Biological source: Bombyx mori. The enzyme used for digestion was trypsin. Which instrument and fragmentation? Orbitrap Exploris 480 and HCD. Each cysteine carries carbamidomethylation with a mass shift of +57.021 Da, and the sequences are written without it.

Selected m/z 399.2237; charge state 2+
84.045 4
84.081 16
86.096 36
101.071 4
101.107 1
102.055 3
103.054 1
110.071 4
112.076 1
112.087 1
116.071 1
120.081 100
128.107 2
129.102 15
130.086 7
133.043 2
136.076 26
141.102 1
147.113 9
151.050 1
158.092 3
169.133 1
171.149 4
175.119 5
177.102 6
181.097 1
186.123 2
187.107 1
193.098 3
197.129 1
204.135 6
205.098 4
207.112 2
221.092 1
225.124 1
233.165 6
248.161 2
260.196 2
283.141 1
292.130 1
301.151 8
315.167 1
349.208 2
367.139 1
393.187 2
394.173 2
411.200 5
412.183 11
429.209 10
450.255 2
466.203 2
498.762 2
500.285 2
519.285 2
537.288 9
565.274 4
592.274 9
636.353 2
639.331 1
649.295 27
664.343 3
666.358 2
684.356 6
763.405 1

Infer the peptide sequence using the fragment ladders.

The precursor has m/z 399.2237 and charge 2+, which gives a neutral mass of 796.433 Da.

The y series is read from the C-terminus and starts from water plus a proton (19.018):
y1 147.113: +128.095 = K
y2 248.161: +101.048 = T
y3 349.208: +101.047 = T
y4 450.255: +101.047 = T
y5 537.288: +87.033 = S
y6 684.356: +147.068 = F
Last y ion to MH+: 113.08 = L/I

The matched sequence, IFSTTTK, has a theoretical mass of 796.433 Da. These steps cannot tell L from I.

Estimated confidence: confident
Fragment annotation: 120.081 imm F | 86.096 imm L/I | 84.081 imm K-NH3 | 129.102 y1-H2O | 147.113 y1 | 537.288 y5 | 130.086 y1-NH3 | 684.356 y6 | 233.165 a2 | 248.161 y2 | 349.208 y3 | 450.255 y4 | 101.107 imm K